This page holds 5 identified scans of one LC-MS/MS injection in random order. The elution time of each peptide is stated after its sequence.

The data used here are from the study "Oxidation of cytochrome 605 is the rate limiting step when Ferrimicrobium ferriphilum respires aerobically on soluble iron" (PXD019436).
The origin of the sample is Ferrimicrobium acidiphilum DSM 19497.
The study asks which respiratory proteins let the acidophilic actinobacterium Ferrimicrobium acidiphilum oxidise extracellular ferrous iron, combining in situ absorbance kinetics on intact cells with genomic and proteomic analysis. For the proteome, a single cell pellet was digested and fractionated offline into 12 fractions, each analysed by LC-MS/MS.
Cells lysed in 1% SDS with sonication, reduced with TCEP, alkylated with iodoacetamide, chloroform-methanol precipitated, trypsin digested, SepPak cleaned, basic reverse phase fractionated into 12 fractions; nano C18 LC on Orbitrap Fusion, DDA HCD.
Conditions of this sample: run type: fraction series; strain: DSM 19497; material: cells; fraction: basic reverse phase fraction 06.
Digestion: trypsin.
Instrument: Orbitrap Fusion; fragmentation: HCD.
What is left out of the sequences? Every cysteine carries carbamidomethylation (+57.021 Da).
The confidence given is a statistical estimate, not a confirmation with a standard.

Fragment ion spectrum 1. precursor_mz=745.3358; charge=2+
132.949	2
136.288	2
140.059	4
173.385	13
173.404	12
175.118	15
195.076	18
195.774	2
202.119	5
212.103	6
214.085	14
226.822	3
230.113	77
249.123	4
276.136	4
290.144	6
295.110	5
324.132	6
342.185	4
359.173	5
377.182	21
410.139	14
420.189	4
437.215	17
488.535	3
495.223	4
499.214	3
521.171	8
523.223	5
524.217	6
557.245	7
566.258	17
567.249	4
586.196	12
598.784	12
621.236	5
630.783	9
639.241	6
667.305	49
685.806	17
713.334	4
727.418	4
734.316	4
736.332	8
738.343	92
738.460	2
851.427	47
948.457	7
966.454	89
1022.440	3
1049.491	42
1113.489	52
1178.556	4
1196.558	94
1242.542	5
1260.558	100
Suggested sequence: TQFM(+15.99)DLATEFDR
Estimated probability: 99%
Fragment annotation: 175.118 [y1], 202.119 [a2], 212.103 [b2-H2O], 230.113 [b2], 276.136 [internal QF], 290.144 [y2], 295.110 [internal FM(+15.99)], 359.173 [b3-H2O], 377.182 [b3], 410.139 [internal FM(+15.99)D], 420.189 [y3-NH3], 437.215 [y3], 523.223 [internal FM(+15.99)DL], 524.217 [b4], 557.245 [y9 2+], 566.258 [y4], 598.784 [y10-CH4SO 2+], 621.236 [b5-H2O], 630.783 [y10 2+], 639.241 [b5], 667.305 [y5], 685.806 [y11-H2O 2+], 713.334 [precursor-CH4SO 2+], 734.316 [b6-H2O], 736.332 [precursor-H2O 2+], 738.343 [y6], 851.427 [y7], 966.454 [y8], 1049.491 [y9-CH4SO], 1113.489 [y9], 1196.558 [y10-CH4SO], 1242.542 [y10-H2O], 1260.558 [y10]
Eluted at 35.1 min

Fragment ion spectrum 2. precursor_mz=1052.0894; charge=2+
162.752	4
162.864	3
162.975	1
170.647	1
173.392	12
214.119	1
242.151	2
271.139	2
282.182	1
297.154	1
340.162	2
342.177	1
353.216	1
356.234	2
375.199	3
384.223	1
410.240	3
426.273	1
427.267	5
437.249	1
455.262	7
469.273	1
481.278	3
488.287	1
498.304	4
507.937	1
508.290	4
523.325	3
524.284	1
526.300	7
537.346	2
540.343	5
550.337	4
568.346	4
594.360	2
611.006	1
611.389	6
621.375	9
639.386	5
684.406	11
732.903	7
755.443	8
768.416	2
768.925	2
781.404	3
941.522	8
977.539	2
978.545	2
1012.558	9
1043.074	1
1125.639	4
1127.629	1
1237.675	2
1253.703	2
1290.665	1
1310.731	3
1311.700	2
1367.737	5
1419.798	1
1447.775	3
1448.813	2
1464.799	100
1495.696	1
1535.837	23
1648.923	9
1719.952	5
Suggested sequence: GGVGLALAPGGQIAWAPVIAER
Estimated probability: 99%
Fragment annotation: 214.119 [b3], 242.151 [internal QI], 271.139 [b4], 282.182 [internal LAP], 340.162 [internal PGGQ], 375.199 [y3], 384.223 [b5], 427.267 [a6], 437.249 [b6-H2O], 455.262 [b6], 488.287 [y4], 524.284 [internal PGGQIA], 550.337 [b7-H2O], 568.346 [b7], 611.389 [a8], 621.375 [b8-H2O], 639.386 [b8], 684.406 [y6], 732.903 [y14 2+], 755.443 [y7], 768.416 [y15 2+], 768.925 [y15 2+ 13C], 941.522 [y8], 978.545 [b12], 1012.558 [y9], 1125.639 [y10], 1253.703 [y11], 1310.731 [y12], 1367.737 [y13], 1447.775 [y14-NH3], 1464.799 [y14], 1535.837 [y15], 1648.923 [y16], 1719.952 [y17]
Eluted at 43.0 min

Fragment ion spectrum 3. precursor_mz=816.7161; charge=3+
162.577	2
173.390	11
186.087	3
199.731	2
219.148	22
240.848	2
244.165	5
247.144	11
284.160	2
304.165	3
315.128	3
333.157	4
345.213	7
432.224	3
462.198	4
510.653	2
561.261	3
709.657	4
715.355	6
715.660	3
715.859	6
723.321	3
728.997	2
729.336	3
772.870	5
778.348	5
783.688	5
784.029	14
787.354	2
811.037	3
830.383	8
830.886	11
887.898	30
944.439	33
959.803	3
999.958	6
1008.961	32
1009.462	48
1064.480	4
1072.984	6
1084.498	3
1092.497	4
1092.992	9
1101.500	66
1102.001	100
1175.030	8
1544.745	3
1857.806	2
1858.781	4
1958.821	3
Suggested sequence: VFGQELDDDGNVVREWEDTPK
Estimated probability: 99%
Fragment annotation: 186.087 [internal GQ], 219.148 [a2], 244.165 [y2], 247.144 [b2], 304.165 [b3], 315.128 [internal GQE], 333.157 [internal FGQ], 345.213 [y3], 432.224 [b4], 462.198 [internal FGQE], 561.261 [b5], 715.355 [y12 2+], 715.660 [y18 3+], 715.859 [y12 2+ 13C], 772.870 [b14 2+], 783.688 [y20 3+], 784.029 [y20 3+ 13C], 811.037 [precursor-NH3 3+], 830.383 [y14 2+], 830.886 [y14 2+ 13C], 887.898 [y15 2+], 944.439 [y16 2+], 999.958 [y17-H2O 2+], 1008.961 [y17 2+], 1009.462 [y17 2+ 13C], 1064.480 [y18-NH3 2+], 1072.984 [y18 2+], 1092.497 [y19-H2O 2+], 1092.992 [y19-NH3 2+], 1101.500 [y19 2+], 1102.001 [y19 2+ 13C], 1175.030 [y20 2+], 1544.745 [b14]
Eluted at 36.3 min

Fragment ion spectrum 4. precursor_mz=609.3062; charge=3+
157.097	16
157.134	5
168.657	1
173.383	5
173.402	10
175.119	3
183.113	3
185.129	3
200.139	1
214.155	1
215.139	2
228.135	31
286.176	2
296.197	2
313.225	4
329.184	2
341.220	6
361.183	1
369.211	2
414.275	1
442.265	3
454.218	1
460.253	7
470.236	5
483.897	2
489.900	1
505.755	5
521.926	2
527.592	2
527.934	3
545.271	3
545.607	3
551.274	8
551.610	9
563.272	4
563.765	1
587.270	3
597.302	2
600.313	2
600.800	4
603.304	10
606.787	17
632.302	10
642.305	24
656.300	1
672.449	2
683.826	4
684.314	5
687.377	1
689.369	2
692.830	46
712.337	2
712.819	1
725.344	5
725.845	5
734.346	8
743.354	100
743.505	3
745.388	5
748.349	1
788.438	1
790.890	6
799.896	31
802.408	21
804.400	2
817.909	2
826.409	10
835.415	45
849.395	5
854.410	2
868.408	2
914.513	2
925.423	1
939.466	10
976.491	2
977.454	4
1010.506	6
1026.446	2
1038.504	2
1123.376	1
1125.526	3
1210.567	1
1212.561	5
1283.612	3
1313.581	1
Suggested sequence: GVALTTASDAHGLGDVADR
Estimated probability: 99%
Fragment annotation: 157.097 [b2], 157.134 [internal AL-CO], 175.119 [y1], 185.129 [internal AL], 200.139 [a3], 215.139 [internal LT], 228.135 [b3], 286.176 [internal ALT], 313.225 [a4], 341.220 [b4], 361.183 [y3], 414.275 [a5], 442.265 [b5], 460.253 [y4], 470.236 [y9 2+], 505.755 [y10 2+], 563.272 [y11 2+], 603.304 [precursor-H2O 3+], 606.787 [y12 2+], 632.302 [y6], 642.305 [y13 2+], 684.314 [y14-NH3 2+], 692.830 [y14 2+], 734.346 [y15-H2O 2+], 743.354 [y15 2+], 745.388 [y7], 790.890 [y16-H2O 2+], 799.896 [y16 2+], 802.408 [y8], 826.409 [b18 2+], 835.415 [y17 2+], 939.466 [y9], 1010.506 [y10], 1125.526 [y11], 1212.561 [y12], 1283.612 [y13]
Eluted at 27.3 min

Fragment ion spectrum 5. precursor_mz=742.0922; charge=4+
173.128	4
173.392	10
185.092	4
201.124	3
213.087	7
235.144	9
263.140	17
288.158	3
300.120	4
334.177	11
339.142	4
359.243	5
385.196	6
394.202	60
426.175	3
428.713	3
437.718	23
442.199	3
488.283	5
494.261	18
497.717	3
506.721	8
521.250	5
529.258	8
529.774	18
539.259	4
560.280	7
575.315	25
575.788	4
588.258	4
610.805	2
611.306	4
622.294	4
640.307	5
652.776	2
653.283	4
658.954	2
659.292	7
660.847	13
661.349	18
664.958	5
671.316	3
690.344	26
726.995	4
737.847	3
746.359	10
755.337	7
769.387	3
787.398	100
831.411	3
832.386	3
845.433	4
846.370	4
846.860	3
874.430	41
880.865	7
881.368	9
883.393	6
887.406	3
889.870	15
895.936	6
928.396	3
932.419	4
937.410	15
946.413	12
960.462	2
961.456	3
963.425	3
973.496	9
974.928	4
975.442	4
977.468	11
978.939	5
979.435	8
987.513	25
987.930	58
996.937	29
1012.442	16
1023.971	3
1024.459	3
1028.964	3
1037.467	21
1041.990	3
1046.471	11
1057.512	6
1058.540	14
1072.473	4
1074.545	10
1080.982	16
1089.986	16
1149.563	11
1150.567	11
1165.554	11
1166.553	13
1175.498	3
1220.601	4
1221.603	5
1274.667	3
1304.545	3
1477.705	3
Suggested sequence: SNHSLTDQEYEYSHSITVSPDSELAR
Estimated probability: 99%
Fragment annotation: 173.128 [internal SL-CO], 185.092 [internal SP], 201.124 [internal SL], 213.087 [internal PD], 288.158 [internal TVS], 300.120 [internal SPD], 339.142 [b3], 359.243 [y3], 385.196 [y7-H2O 2+], 394.202 [y7 2+], 426.175 [b4], 428.713 [y8-H2O 2+], 437.718 [y8 2+], 442.199 [b8 2+], 488.283 [y4], 497.717 [b9-H2O 2+], 506.721 [b9 2+], 521.250 [b5-H2O], 529.258 [y10-NH3 2+], 539.259 [b5], 575.315 [y5], 588.258 [b10 2+], 622.294 [b6-H2O], 640.307 [b6], 652.776 [b11 2+], 653.283 [b11 2+ 13C], 664.958 [b17 3+], 690.344 [y6], 726.995 [b19 3+], 755.337 [b7], 769.387 [y7-H2O], 787.398 [y7], 831.411 [y15 2+], 874.430 [y8], 880.865 [b15-H2O 2+], 881.368 [b15-H2O 2+ 13C], 883.393 [b8], 889.870 [b15 2+], 895.936 [y16 2+], 937.410 [b16-H2O 2+], 946.413 [b16 2+], 973.496 [y9], 977.468 [y17 2+], 987.930 [b17-H2O 2+], 996.937 [b17 2+], 1012.442 [b9], 1037.467 [b18-H2O 2+], 1041.990 [y18 2+], 1046.471 [b18 2+], 1057.512 [y10-NH3], 1074.545 [y10], 1080.982 [b19-H2O 2+], 1089.986 [b19 2+], 1175.498 [b10], 1274.667 [y12], 1304.545 [b11]
Eluted at 29.9 min